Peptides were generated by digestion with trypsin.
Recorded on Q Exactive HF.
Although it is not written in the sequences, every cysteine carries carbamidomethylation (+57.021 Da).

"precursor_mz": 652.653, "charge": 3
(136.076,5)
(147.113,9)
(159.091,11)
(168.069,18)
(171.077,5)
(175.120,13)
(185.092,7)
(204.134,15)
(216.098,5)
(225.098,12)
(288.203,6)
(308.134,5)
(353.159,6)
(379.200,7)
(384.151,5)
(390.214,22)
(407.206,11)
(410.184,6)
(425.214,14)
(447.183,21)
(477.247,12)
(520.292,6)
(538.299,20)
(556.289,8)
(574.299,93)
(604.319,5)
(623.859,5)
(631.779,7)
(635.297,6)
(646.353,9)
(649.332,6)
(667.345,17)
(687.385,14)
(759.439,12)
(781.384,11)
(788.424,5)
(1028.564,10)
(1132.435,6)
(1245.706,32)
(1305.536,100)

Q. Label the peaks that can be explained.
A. 147.113 (y(1)), 204.134 (y(2)), 390.214 (y(3)), 477.247 (y(4)), 574.299 (y(5)), 687.385 (y(6)), 788.424 (y(7)), 225.098 (b(2)), 425.214 (b(4)), 538.299 (b(5)), 667.345 (b(6)), 781.384 (b(7)), 635.297 (b(12)^2), 556.289 (y(5)-18), 308.134 (b(3)-18), 407.206 (b(4)-18), 520.292 (b(5)-18), 649.332 (b(6)-18), 185.092 (int. PS), 216.098 (int. NT), 159.091 (Imm-W)

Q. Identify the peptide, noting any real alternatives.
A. HSTVLENTDGNTLPSWGK, probability 99%

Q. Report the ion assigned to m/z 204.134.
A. At m/z 204.134 the ion is y(2), which denotes the last 2 residues (GK), charge 1+.

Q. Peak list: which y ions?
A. y1, y2, y3, y4, y5, y6 and y7.